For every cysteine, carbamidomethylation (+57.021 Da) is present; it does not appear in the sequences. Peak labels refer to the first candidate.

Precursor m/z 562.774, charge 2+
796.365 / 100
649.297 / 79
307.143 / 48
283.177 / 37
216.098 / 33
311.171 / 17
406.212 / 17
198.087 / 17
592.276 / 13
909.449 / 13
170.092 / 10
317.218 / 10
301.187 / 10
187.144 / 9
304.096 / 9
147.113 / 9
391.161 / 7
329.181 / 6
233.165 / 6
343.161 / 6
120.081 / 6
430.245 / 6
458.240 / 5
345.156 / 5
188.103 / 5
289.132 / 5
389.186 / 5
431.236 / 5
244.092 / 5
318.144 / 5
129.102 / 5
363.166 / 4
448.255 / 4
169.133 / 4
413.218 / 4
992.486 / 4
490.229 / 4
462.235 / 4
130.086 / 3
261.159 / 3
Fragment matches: 796.365: y7 | 649.297: y6 | 307.143: y2 | 216.098: b3 | 311.171: b4-H2O | 406.212: y3 | 198.087: b3-H2O | 592.276: y5 | 909.449: y8 | 301.187: a4 | 147.113: y1 | 391.161: int. FGGE | 329.181: b4 | 233.165: int. LF-CO | 343.161: int. GGEV | 120.081: imm F | 458.240: b5-H2O | 188.103: a3 | 289.132: y2-H2O | 389.186: y3-NH3 | 244.092: int. GGE | 129.102: y1-H2O | 992.486: y9-H2O | 130.086: y1-NH3 | 261.159: int. LF
Shortlist:
* GGTLFGGEVCK 99%
Chemical formula: C48H77N13O16S
Theoretical neutral mass: 1123.5332 Da
Share of listed intensity explained: 78%
Bond coverage: 7 of 10
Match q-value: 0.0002

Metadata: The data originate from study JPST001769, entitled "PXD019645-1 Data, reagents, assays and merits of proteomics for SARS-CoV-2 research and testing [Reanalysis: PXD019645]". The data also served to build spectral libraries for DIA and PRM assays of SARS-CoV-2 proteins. The digestion used trypsin. Tandem mass spectra were obtained on Orbitrap Fusion Lumos.